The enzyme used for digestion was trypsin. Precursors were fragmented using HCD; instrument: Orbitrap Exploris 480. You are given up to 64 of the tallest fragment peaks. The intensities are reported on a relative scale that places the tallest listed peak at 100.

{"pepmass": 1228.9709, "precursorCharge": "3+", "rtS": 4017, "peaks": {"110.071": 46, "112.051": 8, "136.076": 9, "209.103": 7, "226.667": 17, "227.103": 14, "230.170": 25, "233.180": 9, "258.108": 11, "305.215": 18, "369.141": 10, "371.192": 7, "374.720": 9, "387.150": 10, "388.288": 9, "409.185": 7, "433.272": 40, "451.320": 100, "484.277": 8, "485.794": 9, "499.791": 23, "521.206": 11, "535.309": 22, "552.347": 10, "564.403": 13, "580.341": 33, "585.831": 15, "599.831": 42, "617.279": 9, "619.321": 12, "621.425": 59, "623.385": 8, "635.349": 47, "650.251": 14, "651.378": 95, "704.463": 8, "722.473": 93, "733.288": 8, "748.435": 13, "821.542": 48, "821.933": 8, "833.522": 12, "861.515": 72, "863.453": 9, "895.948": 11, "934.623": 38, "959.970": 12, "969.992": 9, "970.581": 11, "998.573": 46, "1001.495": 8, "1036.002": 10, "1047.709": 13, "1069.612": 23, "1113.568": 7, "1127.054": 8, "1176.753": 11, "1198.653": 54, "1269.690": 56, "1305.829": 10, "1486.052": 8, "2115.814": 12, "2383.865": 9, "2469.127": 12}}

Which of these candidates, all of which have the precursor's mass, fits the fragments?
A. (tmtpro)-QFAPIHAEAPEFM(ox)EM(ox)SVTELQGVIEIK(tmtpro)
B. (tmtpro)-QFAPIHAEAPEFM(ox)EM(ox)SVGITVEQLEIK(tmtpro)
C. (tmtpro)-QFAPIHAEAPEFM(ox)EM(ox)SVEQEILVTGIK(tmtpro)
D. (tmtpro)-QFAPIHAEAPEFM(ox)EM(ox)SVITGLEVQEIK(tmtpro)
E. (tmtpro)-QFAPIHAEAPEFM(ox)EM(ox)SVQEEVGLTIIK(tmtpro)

Answer: C

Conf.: confident, 99%
Peaks accounted for: 451.320 y1, 651.378 b3, 722.473 y4, 861.515 b5, 621.425 y3, 1269.690 b9, 1198.653 b8, 821.542 y5, 635.349 b9^2, 998.573 b6, 110.071 H immonium, 599.831 b8^2, 433.272 b1, 934.623 y6, 580.341 b2, 499.791 b6^2, 1069.612 b7, 535.309 b7^2, 305.215 intact tag, 650.251 internal PEFM(ox)E, 227.103 internal PE, 1047.709 y7, 564.403 y2, 748.435 b4, 833.522 a5, 959.970 b14^2, 619.321 internal PIHAEA, 1176.753 y8, 258.108 internal EQ, 521.206 internal PEFM(ox), 970.581 a6, 369.141 internal EQE-18, 552.347 a2, 387.150 internal EQE, 484.277 internal QEIL, 623.385 a3, 704.463 y4-18, 821.933 b12^2, 209.103 internal HA, 371.192 internal QEI, 409.185 internal HAEA